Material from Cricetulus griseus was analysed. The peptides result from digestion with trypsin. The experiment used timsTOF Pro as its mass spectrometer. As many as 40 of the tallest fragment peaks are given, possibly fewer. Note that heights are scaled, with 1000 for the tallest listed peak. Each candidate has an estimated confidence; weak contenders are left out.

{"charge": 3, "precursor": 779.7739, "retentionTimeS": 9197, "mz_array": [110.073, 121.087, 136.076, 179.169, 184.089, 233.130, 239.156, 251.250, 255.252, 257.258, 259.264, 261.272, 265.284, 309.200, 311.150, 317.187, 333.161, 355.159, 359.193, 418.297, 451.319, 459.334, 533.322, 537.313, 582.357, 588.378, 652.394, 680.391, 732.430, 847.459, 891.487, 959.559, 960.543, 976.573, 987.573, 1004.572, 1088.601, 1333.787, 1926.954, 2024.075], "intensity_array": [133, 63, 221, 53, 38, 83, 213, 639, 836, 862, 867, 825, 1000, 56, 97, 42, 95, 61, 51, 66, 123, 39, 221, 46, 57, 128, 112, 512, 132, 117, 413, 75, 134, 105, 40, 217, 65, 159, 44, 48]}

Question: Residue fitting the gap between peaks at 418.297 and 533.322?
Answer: The match is aspartate (D): gap 115.025, residue mass 115.027.

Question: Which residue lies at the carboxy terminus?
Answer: That is lysine (K).

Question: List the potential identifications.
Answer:
- [TMTpro]-LDFPNLPYLIDGSHK[TMTpro] (confidence 0.99)

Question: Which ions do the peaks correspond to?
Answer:
451.319 → y(1)
588.378 → y(2)
732.430 → y(4)
847.459 → y(5)
960.543 → y(6)
537.313 → y(7)++
418.297 → b(1)
533.322 → b(2)
680.391 → b(3)
891.487 → b(5)
1004.572 → b(6)
652.394 → a(3)
976.573 → a(6)
110.073 → imm. H
136.076 → imm. Y

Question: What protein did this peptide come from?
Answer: Glutathione S-transferase Mu 4 (I79_024324, G3IKC3), residues 71 to 85; number of other genes with the same peptide: 7.